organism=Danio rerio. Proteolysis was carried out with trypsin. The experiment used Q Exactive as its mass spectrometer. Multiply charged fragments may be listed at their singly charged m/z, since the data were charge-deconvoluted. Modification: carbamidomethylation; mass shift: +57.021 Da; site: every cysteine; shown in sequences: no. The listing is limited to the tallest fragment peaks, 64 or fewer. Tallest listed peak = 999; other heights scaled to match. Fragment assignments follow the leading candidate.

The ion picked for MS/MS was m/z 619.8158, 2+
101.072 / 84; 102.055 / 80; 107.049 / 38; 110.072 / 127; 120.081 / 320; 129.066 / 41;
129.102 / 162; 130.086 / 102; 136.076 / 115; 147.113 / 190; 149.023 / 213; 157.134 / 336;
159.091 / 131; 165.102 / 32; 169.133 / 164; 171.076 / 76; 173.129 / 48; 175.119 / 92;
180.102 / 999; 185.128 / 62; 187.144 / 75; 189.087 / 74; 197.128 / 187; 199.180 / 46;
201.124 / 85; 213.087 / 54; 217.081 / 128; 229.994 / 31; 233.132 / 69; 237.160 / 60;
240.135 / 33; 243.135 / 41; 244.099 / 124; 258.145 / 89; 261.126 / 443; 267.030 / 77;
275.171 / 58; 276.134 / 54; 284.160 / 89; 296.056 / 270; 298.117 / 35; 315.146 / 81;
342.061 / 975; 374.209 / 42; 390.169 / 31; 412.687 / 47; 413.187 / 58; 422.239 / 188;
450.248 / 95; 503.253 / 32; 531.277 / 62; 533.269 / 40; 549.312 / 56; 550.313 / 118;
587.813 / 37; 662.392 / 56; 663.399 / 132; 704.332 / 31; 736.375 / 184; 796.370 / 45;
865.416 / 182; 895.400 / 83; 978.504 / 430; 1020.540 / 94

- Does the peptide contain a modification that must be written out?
  Yes, it bears oxidation on M2.

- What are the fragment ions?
  y1: 147.113
y2: 275.171
y3: 422.239
y5: 736.375
y6: 865.416
y7: 978.504
b2: 261.126
b3: 374.209
b4: 503.253
y1-18: 129.102
y1-17: 130.086
y2-17: 258.145
y4-17: 533.269
b2-64: 197.128
a2: 233.132
prec-64^2+: 587.813
int M(+15.99)LE: 390.169
immonium Q: 101.072
immonium E: 102.055
immonium F: 120.081
immonium W: 159.091

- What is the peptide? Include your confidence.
  1. LM(+15.99)LEWQFQK (0.99)

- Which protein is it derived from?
  Afadin isoform X13 (afdna, A0AC58I673), residues 1569 to 1577.